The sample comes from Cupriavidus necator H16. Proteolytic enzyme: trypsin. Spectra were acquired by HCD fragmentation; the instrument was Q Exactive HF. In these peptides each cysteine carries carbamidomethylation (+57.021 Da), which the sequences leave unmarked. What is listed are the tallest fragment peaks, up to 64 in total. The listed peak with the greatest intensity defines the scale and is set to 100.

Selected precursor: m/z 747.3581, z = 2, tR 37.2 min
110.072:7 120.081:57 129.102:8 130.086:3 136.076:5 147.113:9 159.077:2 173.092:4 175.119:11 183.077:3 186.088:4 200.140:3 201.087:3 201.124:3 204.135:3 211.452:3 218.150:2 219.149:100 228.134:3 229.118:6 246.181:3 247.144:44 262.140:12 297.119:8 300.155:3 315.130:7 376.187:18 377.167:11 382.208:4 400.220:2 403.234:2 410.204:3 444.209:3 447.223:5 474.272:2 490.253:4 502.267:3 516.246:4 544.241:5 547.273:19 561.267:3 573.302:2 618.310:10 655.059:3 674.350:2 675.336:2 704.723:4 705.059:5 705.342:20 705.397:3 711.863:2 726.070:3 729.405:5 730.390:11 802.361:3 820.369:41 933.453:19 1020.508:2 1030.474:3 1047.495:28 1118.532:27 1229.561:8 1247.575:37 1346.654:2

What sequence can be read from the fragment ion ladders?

In neutral form, the 2+ precursor at m/z 747.3581 has a mass of 1492.702 Da.

Start at 19.018 (water plus a proton) and follow the y series from the C-terminus:
y1 147.113: +128.095 = K
y2 262.140: +115.027 = D
y3 377.167: +115.027 = D
y4 490.253: +113.086 = L/I
y5 547.273: +57.020 = G
y6 618.310: +71.037 = A
y7 705.342: +87.032 = S
y8 820.369: +115.027 = D
y9 933.453: +113.084 = L/I
y10 1047.495: +114.042 = N
y11 1118.532: +71.037 = A
y12 1247.575: +129.043 = E
y13 1346.654: +99.079 = V
From the last y ion to the whole peptide (MH+): 147.05 = F

Here is the b series, read from the N-terminus and starting from a proton (1.007):
b2 247.144: +246.137 = possibly F + V
b3 376.187: +129.043 = E
b4 447.223: +71.036 = A
b5 561.267: +114.044 = N
b6 674.350: +113.083 = L/I

FVEANIDSAGLDDK, calculated mass 1492.705 Da, is the peptide that was matched. Note that the steps do not separate L from I.

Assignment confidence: confident
Marked peaks: 147.113 (y1); 262.140 (y2); 377.167 (y3); 490.253 (y4); 547.273 (y5); 618.310 (y6); 705.342 (y7); 820.369 (y8); 933.453 (y9); 1047.495 (y10); 1118.532 (y11); 1247.575 (y12); 1346.654 (y13); 247.144 (b2); 376.187 (b3); 447.223 (b4); 561.267 (b5); 674.350 (b6); 129.102 (y1-H2O); 130.086 (y1-NH3); 802.361 (y8-H2O); 1030.474 (y10-NH3); 1229.561 (y12-H2O); 544.241 (b5-NH3); 219.149 (a2); 159.077 (internal-SA); 173.092 (internal-EA-CO); 183.077 (internal-EA-H2O); 186.088 (internal-AN); 200.140 (internal-NI-CO); 201.087 (internal-EA); 201.124 (internal-VE-CO); 228.134 (internal-NI); 229.118 (internal-VE); 297.119 (internal-EAN-H2O); 300.155 (internal-VEA); 315.130 (internal-EAN); 120.081 (immonium F)